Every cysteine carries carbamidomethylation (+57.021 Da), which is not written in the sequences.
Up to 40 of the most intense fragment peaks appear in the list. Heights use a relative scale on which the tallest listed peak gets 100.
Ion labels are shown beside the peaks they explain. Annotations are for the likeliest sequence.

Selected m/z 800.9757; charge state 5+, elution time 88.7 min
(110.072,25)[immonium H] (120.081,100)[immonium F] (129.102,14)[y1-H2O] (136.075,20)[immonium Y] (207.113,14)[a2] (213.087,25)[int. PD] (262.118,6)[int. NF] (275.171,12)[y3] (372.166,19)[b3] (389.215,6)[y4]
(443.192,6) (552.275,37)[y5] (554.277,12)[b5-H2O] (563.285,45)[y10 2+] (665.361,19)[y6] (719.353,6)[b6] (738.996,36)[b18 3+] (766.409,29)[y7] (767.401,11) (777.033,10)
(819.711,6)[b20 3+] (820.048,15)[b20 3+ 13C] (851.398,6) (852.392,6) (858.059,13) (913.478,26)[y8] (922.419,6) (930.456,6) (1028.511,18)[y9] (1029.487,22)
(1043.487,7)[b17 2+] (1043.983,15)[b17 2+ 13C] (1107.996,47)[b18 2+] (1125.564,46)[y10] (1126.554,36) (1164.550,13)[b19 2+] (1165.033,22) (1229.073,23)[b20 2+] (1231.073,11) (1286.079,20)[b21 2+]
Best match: AYHSLFMHNMCIRPTPEELENFGTPDFTIYNAGK - fairly high
Mods: only the fixed ones
Elemental formula: C179H262N46O53S3
Calculated monoisotopic mass: 3999.8383 Da
Precursor error: +1.0 ppm
Intensity explained: 81%
Bond coverage: 15 of 33
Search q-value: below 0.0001
Protein: phosphoenolpyruvate carboxykinase (ATP) (A0A3Q7JCG7)
Taxon: Solanum lycopersicum
Measured neutral mass: 3999.842 Da
Order not fixed by the main ion series: A1-H3, S4-F6, M7-E17, F22-T24, A32-K34

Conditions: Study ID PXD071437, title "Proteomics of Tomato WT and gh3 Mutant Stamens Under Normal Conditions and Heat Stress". Organism(s): Solanum lycopersicum. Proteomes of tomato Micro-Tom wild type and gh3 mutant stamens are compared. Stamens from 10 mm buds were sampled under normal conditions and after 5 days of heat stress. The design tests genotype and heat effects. Sample details: strain: Micro-Tom; material: stamens from 10 mm floral buds. Cleaved with trypsin. These spectra were measured on Q Exactive.